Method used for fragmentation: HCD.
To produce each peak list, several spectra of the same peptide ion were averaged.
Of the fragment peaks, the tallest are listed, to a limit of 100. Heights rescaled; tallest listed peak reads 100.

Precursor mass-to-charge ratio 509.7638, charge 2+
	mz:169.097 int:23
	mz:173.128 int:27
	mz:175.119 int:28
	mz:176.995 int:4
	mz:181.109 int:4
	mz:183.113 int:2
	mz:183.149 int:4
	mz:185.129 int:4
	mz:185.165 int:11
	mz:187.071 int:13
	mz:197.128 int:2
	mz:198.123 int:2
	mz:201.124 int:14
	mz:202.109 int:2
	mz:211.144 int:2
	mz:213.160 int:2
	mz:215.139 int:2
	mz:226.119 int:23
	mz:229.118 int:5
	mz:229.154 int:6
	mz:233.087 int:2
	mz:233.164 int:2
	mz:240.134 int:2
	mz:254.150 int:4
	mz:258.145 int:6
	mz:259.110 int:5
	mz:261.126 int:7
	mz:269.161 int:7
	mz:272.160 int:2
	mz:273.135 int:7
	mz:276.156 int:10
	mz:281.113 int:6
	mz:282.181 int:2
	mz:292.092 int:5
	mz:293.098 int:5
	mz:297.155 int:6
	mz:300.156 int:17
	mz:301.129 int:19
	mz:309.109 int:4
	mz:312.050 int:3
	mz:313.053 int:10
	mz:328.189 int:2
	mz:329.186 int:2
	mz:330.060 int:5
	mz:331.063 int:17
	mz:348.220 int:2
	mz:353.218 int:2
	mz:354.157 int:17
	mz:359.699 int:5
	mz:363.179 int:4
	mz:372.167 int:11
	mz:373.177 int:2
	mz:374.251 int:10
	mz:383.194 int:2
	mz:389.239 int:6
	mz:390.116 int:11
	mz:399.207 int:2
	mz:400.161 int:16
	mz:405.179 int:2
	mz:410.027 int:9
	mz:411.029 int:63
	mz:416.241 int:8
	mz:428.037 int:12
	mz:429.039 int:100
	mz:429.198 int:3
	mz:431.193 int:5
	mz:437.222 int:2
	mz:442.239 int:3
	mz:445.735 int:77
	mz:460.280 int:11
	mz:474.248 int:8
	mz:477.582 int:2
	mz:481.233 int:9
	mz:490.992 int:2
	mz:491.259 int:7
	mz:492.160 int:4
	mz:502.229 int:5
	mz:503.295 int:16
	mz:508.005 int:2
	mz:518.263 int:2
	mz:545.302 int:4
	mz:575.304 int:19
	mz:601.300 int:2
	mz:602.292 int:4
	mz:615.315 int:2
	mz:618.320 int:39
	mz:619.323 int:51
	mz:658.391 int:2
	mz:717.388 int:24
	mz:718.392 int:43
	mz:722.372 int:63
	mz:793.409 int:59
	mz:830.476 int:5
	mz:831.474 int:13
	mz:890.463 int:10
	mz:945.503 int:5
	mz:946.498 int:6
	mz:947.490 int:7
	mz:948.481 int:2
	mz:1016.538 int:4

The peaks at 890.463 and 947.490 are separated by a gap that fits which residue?
A difference of 57.027 is observed; it matches glycine (G), residue mass 57.021.

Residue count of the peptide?
The peptide has 10 residues.

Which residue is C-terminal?
K (lysine).

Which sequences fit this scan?
AGPAFDALEK
Posterior probability: 99%

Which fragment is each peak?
[(276.16, "y2+"), (389.24, "y3+"), (460.28, "y4+"), (575.30, "y5+"), (722.37, "y6+"), (793.41, "y7+"), (890.46, "y8+"), (445.74, "y8++"), (947.49, "y9+"), (474.25, "y9++"), (226.12, "b3+"), (297.16, "b4+"), (258.15, "y2-H2O+"), (437.22, "y8-NH3++"), (198.12, "a3+"), (269.16, "a4+"), (300.16, "internal DAL"), (405.18, "internal AFDA"), (429.20, "internal DALE"), (431.19, "internal PAFD"), (502.23, "internal PAFDA"), (615.32, "internal PAFDAL"), (948.48, "y9+ iso1")]

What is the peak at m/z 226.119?
m/z 226.119 is identified as b3+, representing the first 3 residues (AGP), charge 1+.

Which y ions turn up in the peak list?
y2, y3, y4, y5, y6, y7, y8 and y9.